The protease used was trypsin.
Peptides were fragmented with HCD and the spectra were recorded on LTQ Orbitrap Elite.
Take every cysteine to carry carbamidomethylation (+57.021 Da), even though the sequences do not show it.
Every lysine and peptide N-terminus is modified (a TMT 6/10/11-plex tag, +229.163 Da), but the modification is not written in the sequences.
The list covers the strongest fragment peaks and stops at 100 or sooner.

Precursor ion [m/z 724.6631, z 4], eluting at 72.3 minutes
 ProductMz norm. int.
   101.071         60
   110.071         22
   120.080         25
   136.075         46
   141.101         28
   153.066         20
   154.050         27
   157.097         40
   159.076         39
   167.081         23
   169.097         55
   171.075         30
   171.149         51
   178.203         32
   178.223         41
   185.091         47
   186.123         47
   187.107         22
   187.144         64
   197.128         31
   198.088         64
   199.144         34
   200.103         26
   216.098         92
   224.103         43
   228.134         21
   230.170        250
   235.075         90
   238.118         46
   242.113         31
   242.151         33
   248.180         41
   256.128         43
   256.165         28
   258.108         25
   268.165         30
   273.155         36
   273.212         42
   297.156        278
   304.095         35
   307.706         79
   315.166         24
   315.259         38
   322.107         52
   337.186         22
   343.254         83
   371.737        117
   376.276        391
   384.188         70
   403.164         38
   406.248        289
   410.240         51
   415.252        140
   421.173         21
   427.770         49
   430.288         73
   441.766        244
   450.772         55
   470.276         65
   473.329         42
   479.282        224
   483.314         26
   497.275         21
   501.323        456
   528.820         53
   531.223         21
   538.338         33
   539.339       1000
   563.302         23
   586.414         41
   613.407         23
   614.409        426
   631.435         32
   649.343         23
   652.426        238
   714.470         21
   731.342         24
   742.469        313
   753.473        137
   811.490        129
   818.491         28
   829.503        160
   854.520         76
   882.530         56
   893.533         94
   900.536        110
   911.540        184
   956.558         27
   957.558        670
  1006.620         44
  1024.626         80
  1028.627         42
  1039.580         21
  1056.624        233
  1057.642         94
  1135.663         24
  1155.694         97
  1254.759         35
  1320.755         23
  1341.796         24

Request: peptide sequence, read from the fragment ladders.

Taking the precursor at m/z 724.6631 with its charge of 4+, we get a neutral mass of 2894.623 Da.

For the y series, read from the C-terminus and start from water plus a proton (19.018):
y1 376.276: +357.258 = K(+229.16)
y2 539.339: +163.063 = Y
y3 652.426: +113.087 = L/I
y4 753.473: +101.047 = T
y5 854.520: +101.047 = T
y6 911.540: +57.020 = G
y7 1024.626: +113.086 = L/I
From the last y ion to the whole peptide (MH+): 1871.00 = a gap, not read here

Beginning at a proton (1.007), read the b ions from the N-terminus:
b1 343.254: +342.247 = L/I with the terminal +229.16
b2 430.288: +87.034 = S
b3 501.323: +71.035 = A
b4 614.409: +113.086 = L/I
b5 742.469: +128.060 = Q
b6 829.503: +87.034 = S
b7 900.536: +71.033 = A
b8 957.558: +57.022 = G
b9 1056.624: +99.066 = V
b10 1155.694: +99.070 = V
b11 1254.759: +99.065 = V
b12 1341.796: +87.037 = S

Joining the ladders at b 1341.796 and y 1024.626: 530.22 = a gap, not read here

These singly charged ions give only part of the sequence: LSALQSAGVVVS[530.22]LGTTLYK. Read L as L or I.

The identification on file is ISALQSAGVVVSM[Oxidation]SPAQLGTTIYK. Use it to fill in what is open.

M[Oxidation]SPAQ weighs 530.216, for the gap of 530.22.
Total: 2894.619 Da calculated, 2894.623 Da from the precursor.

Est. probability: 99%
Peaks accounted for: Imm-Q = 101.071 | Imm-Y = 136.075 | internal-PA-CO = 141.101 | internal-GV = 157.097 | internal-SA = 159.076 | internal-SP-H2O = 167.081 | internal-PA = 169.097 | internal-VV-CO = 171.149 | internal-SP = 185.091 | internal-VS = 187.107 | internal-QS-H2O = 198.088 | internal-VV = 199.144 | internal-AQ = 200.103 | internal-QS = 216.098 | internal-AGV = 228.134 | whole tag = 230.170 | internal-SM[Oxidation] = 235.075 | internal-SPA-H2O = 238.118 | internal-LQ = 242.151 | internal-SPA = 256.128 | internal-GVV = 256.165 | internal-PAQ = 297.156 | internal-SM[Oxidation]S-H2O = 304.095 | internal-SAGV = 315.166 | a1+ = 315.259 | internal-SM[Oxidation]S = 322.107 | b1+ = 343.254 | y1+ = 376.276 | internal-SPAQ = 384.188 | internal-M[Oxidation]SPA = 403.164 | internal-PAQL = 410.240 | internal-VSM[Oxidation]S = 421.173 | b2+ = 430.288 | a3+ = 473.329 | b3-H2O+ = 483.314 | b3+ = 501.323 | y2+ = 539.339 | a4+ = 586.414 | b4+ = 614.409 | y3+ = 652.426 | a5+ = 714.470 | b5+ = 742.469 | y4+ = 753.473 | b6-H2O+ = 811.490 | b6+ = 829.503 | y5+ = 854.520 | b7-H2O+ = 882.530 | y6-H2O+ = 893.533 | b7+ = 900.536 | y6+ = 911.540 | b8+ = 957.558 | y7-H2O+ = 1006.620 | y7+ = 1024.626 | a9+ = 1028.627 | b9+ = 1056.624 | y8-NH3+ = 1135.663 | b10+ = 1155.694 | b11+ = 1254.759 | b12+ = 1341.796